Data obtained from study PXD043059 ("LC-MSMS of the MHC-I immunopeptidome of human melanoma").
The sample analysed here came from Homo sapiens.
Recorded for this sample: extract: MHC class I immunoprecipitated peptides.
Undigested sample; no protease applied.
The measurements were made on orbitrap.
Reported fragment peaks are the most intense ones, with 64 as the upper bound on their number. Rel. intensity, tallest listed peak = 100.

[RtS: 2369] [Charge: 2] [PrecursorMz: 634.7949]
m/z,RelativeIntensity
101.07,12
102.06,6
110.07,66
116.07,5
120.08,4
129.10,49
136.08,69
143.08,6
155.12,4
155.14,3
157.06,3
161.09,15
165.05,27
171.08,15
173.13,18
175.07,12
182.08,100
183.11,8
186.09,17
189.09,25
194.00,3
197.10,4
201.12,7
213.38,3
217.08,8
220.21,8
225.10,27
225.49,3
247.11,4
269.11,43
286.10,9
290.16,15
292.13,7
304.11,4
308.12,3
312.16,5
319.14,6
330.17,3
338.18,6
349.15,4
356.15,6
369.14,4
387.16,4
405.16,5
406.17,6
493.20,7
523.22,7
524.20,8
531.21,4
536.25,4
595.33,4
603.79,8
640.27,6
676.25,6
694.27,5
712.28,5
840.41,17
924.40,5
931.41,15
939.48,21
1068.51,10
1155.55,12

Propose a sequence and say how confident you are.
  HSLPGHFSSHY (prob. 99%)

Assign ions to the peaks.
182.08 y1
319.14 y2
406.17 y3
493.20 y4
640.27 y5
931.41 y8
225.10 b2
338.18 b3
197.10 a2
110.07 immonium H
120.08 immonium F
136.08 immonium Y

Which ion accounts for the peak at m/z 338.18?
Ion: b3. m/z: 338.18. Corresponds to the first 3 residues (HSL), charge 1+.

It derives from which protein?
AP-4 complex subunit beta-1 (AP4B1, Q9Y6B7), residues 305 to 315.